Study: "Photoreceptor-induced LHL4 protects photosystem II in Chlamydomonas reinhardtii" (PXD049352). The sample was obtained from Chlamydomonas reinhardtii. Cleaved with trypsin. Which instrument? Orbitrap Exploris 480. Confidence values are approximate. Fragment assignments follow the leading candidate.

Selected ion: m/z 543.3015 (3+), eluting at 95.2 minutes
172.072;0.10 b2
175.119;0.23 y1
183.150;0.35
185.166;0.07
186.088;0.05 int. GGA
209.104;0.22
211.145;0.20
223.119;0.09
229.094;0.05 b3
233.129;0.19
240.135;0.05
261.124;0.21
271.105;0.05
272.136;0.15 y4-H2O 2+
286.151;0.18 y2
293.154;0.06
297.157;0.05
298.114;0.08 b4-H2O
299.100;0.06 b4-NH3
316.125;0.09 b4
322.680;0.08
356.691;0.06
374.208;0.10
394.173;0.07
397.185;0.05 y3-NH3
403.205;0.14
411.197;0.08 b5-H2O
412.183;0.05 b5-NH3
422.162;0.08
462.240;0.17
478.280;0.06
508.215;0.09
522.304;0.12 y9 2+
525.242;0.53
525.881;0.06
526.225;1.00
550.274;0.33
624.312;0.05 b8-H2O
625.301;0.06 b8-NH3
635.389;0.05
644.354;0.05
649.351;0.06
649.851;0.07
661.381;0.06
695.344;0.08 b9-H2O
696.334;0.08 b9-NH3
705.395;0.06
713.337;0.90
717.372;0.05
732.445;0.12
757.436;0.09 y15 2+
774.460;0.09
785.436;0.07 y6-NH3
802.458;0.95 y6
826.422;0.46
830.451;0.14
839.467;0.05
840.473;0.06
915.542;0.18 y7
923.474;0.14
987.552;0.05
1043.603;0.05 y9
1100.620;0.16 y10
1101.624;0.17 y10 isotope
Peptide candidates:
  NGGSLVGGAIKLFQE[Dehydrated]R - fairly high, 90%
Precursor error: -0.9 ppm
Protein: Protoporphyrinogen oxidase (Ppx1, Q9T0P9)
Residues: 264-279
Precursor neutral mass: 1626.883 Da
Order taken from the database: L5-V6, G8-A9, K11-Q14